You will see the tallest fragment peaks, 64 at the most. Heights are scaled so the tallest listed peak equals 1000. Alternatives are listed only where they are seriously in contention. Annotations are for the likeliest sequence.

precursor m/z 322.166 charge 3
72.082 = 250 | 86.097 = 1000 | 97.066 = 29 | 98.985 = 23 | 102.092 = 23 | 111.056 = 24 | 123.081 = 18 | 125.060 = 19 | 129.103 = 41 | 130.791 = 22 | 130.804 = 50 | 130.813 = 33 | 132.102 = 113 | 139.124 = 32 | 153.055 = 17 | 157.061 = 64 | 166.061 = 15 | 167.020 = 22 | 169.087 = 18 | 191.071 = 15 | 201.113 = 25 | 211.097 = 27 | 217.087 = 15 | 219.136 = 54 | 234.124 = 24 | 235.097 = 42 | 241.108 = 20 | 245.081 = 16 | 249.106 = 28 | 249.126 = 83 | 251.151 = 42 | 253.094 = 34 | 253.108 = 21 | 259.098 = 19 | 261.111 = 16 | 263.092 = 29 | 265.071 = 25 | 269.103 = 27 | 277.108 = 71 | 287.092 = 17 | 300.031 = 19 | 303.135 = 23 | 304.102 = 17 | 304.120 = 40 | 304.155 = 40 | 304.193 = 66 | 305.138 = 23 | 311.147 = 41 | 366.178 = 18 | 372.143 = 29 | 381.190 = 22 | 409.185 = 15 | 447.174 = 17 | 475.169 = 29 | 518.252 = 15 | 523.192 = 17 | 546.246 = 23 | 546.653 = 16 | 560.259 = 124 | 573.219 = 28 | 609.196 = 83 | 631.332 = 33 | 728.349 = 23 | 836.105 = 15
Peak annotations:
| m/z | ion |
|---|---|
| 72.082 | imm V |
| 86.097 | imm L/I |
| 132.102 | y1 |
| 219.136 | y2 |
| 251.151 | b2 |
| 253.094 | internal HD |
| 366.178 | b3 |
| 381.190 | internal HGVS |
| 409.185 | internal DHGV |
| 447.174 | internal HDHG |
| 560.259 | b5 |
| 728.349 | b7-18 |
Putative peptide: LHDHGVSSL
How sure: fairly high, 95%
Modified residues: none | Formula: C41H65N13O14 | Monoisotopic mass: 963.4774 Da | Explained intensity: 53% | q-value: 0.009 | Protein match: TIP41-like protein (TIPRL, O75663) | Protein positions: 160-168 | Order not fixed by the main ion series: L1-H2, H4-G5, V6-S7

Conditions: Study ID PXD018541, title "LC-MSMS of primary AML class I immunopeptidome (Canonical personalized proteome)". Sample species: Homo sapiens. Sample conditions: material: leukemic blasts; clinical group: acute myeloid leukemia; extract: MHC class I peptides. The peptides under study were measured in the absence of a protease digestion step. Analysis was carried out on Q Exactive HF.